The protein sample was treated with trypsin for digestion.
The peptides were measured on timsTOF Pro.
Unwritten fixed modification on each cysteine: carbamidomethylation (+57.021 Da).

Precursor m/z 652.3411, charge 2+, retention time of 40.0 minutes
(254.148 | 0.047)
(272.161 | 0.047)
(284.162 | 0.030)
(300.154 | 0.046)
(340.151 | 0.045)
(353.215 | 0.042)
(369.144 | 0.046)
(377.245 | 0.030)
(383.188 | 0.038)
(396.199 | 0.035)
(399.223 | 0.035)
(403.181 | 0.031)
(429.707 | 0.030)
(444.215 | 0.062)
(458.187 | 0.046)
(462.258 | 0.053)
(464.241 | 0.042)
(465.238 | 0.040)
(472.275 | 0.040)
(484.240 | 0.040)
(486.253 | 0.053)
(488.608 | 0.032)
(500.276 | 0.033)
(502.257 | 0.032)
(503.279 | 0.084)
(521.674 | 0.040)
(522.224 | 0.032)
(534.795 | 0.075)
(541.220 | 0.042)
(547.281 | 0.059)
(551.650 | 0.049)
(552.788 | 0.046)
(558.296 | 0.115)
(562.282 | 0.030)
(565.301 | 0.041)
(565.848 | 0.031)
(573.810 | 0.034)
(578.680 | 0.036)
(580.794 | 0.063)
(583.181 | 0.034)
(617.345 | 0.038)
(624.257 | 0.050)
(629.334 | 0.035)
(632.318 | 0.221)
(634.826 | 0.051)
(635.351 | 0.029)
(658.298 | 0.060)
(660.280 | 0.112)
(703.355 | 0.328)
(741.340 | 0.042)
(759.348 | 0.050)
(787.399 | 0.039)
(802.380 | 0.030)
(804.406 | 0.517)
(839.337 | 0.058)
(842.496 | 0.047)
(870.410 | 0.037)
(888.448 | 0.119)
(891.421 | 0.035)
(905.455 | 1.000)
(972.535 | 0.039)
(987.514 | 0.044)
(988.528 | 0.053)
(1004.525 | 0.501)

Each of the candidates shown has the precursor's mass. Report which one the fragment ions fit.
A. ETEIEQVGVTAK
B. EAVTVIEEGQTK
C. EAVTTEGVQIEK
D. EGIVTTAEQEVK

D = EGIVTTAEQEVK. b and y ions matched in the spectrum: 0 for A, 5 for B, 4 for C and 9 for D.

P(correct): 99%
Peak assignments: 503.279 [y4]; 632.318 [y5]; 703.355 [y6]; 804.406 [y7]; 905.455 [y8]; 1004.525 [y9]; 300.154 [b3]; 399.223 [b4]; 500.276 [b5]; 486.253 [y4-NH3]; 272.161 [a3]; 472.275 [a5]; 403.181 [internal TTAE]; 458.187 [internal AEQE]